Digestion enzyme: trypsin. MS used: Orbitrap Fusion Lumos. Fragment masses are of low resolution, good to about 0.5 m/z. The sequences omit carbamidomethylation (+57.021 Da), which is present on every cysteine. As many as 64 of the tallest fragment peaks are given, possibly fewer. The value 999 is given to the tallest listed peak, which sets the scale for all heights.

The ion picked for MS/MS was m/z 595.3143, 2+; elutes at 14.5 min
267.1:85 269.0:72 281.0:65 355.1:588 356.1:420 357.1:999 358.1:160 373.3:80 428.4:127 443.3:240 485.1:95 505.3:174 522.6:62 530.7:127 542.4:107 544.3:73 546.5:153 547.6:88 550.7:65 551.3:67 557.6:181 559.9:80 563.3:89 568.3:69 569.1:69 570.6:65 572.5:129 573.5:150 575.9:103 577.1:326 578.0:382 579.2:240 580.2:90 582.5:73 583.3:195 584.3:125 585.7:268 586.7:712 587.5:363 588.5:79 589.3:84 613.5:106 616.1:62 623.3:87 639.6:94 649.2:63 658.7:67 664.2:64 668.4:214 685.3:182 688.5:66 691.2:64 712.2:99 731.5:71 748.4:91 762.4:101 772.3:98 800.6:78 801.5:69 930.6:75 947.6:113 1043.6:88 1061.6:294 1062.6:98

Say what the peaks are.
428.4 y4; 685.3 y6; 800.6 y7; 947.6 y8; 1061.6 y9; 505.3 b4; 762.4 b6; 1043.6 b9; 668.4 y6-NH3; 930.6 y8-NH3; 373.3 b3-NH3; 586.7 precursor-H2O²⁺; 1062.6 y9 M+1

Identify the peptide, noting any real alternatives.
1. KNFDQEPLAK: confident

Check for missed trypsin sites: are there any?
Number missed: 1, directly after K1.

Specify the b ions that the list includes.
b4, b6 and b9.

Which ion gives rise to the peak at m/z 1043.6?
m/z: 1043.6 | Ion: b9 | Description: the first 9 residues (KNFDQEPLA), charge 1+

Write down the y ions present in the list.
y4, y6, y7, y8 and y9.